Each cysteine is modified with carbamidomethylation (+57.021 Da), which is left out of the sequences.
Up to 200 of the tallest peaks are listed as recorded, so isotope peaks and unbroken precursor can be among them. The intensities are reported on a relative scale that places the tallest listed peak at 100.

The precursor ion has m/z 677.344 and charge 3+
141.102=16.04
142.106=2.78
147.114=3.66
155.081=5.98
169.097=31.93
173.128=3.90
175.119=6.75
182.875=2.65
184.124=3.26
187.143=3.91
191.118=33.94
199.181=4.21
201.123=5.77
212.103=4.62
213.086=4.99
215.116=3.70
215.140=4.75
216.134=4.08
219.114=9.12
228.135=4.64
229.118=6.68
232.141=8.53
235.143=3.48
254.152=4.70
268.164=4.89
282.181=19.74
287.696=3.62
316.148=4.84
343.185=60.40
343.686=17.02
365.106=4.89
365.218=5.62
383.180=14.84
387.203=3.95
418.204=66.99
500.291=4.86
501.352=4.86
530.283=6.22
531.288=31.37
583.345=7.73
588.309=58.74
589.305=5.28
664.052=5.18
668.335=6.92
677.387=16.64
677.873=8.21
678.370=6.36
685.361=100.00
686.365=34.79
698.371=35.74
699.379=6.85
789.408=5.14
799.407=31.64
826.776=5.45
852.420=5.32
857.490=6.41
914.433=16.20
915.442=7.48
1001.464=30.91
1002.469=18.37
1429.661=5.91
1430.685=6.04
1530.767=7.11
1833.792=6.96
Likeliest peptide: AFPALTSLDLSDNPGLGERG
Conf.: confident
Modified residues: none | Elemental formula: C88H140N24O31 | Calculated mass: 2029.0116 Da | Bond coverage: 11 of 19 | Protein match: Monocyte differentiation antigen CD14 (CD14, P08571) | Species: Homo sapiens | Order not fixed by the main ion series: A1-F2, P3-A4, T6-L10, G17-E18, R19-G20
Explained peaks: internal PA-CO = 141.102; internal PA-CO+i = 142.106; internal PG = 155.081; internal PA = 169.097; internal SL-CO = 173.128; internal LT-CO = 187.143; a2 = 191.118; internal SL = 201.123; internal NP = 212.103; y2-NH3 = 215.116; internal LT = 215.140; b2 = 219.114; internal GLG = 228.135; internal LD = 229.118; y2 = 232.141; internal PGL = 268.164; internal PAL = 282.181; internal SLD = 316.148; y7^2 = 343.185; y7^2+i = 343.686; b4 = 387.203; y4 = 418.204; b5 = 500.291; y5 = 531.288; internal PALTSL = 583.345; y6 = 588.309; y7-NH3 = 668.335; y7 = 685.361; y7+i = 686.365; y8 = 799.407; y9 = 914.433; y9+i = 915.442; y10 = 1001.464; y10+i = 1002.469

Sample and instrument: The sample derives from Homo sapiens. Experimental condition: material: extracellular vesicles from monocyte-derived macrophages. Fragmented by HCD.